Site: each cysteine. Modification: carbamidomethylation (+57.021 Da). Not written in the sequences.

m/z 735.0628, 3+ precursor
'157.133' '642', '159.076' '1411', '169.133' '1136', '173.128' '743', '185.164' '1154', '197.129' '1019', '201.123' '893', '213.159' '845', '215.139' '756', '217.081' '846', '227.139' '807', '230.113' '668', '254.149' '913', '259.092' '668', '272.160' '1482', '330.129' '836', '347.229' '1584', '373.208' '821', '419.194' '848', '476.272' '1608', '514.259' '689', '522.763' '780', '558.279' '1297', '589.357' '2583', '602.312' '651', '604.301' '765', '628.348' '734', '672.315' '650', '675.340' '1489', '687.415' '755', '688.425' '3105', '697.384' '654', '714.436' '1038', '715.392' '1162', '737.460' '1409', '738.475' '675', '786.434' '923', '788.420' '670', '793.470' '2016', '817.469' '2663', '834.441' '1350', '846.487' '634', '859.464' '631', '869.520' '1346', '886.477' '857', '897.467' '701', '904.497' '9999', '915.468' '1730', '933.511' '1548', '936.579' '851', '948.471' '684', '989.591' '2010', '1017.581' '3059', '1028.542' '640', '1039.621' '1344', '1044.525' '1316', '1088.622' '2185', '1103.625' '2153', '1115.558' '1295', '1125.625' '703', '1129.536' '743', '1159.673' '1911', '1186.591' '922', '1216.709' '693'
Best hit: SALTTQLAEEAAISEVIETVK
Confidence in the match: 0.99
Lower-ranked matches: n/a
Modifications: none
Precursor mass error: +1.6 ppm
Intensity explained: 62%
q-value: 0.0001
Precursor neutral mass: 2202.167 Da
Ion assignments: 159.076 [b2], 173.128 [internal IS-CO], 185.164 [internal VI-CO], 197.129 [internal LT-H2O], 201.123 [internal IS], 213.159 [internal VI], 215.139 [internal LT], 217.081 [internal SE], 230.113 [internal TQ], 254.149 [b3-H2O], 259.092 [internal EE], 272.160 [b3], 330.129 [internal AEE], 347.229 [y3], 373.208 [b4], 476.272 [y4], 589.357 [y5], 602.312 [b6], 688.425 [y6], 697.384 [b7-H2O], 715.392 [b7], 786.434 [b8], 817.469 [y7], 886.477 [y8-H2O], 897.467 [b9-H2O], 904.497 [y8], 915.468 [b9], 1017.581 [y9], 1044.525 [b10], 1088.622 [y10], 1115.558 [b11], 1159.673 [y11], 1186.591 [b12]

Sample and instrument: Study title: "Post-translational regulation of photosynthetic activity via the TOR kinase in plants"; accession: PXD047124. This one is from Nicotiana benthamiana. Sample details: material: leaf; treatment: biotin labelling; extract: streptavidin enrichment of biotinylated proteins. The peptides come from proteins digested with trypsin. Setup: Q Exactive, HCD.